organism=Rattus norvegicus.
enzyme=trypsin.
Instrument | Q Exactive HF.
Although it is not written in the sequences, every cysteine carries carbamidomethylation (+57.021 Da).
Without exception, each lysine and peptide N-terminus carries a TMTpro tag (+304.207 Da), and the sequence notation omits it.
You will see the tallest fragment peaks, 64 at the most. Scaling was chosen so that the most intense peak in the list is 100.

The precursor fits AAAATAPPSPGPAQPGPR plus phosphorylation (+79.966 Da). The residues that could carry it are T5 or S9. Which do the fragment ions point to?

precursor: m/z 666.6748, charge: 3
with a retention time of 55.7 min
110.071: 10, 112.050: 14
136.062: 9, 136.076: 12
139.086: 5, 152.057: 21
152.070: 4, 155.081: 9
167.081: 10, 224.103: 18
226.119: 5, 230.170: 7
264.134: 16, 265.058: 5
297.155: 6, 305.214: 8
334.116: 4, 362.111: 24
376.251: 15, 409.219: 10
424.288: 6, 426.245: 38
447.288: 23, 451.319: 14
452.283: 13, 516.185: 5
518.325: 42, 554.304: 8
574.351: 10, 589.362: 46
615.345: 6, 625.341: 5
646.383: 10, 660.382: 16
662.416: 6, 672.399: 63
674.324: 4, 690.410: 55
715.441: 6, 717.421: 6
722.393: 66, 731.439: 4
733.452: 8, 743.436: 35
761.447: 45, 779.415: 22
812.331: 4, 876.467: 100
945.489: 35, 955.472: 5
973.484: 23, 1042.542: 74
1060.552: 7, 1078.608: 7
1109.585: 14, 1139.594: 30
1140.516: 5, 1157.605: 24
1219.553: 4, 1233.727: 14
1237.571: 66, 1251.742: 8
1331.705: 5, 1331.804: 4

The site is S9, and the peptide is written AAAATAPPS[Phospho]PGPAQPGPR. With the modification on S9 there is a fit to b5+ at 690.410, b6+ at 761.447 and y12+ at 1237.571; with it on T5 there is not.

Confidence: near certain
Marked peaks:
y4+ 426.245
y5+ 554.304
y6+ 625.341
y7+ 722.393
y8+ 779.415
y9+ 876.467
y11+ 1140.516
y12+ 1237.571
b1+ 376.251
b2+ 447.288
b3+ 518.325
b4+ 589.362
b5+ 690.410
b6+ 761.447
y4-NH3+ 409.219
y10-H3PO4+ 945.489
y11-H3PO4+ 1042.542
y12-H3PO4+ 1139.594
y12-H2O+ 1219.553
b5-H2O+ 672.399
b6-H2O+ 743.436
a5+ 662.416
a6+ 733.452
PG internal 155.081
QP internal 226.119
PS[Phospho] internal 265.058
PAQ internal 297.155
PPS[Phospho] internal 362.111
PPS[Phospho]PG internal 516.185
intact tag 305.214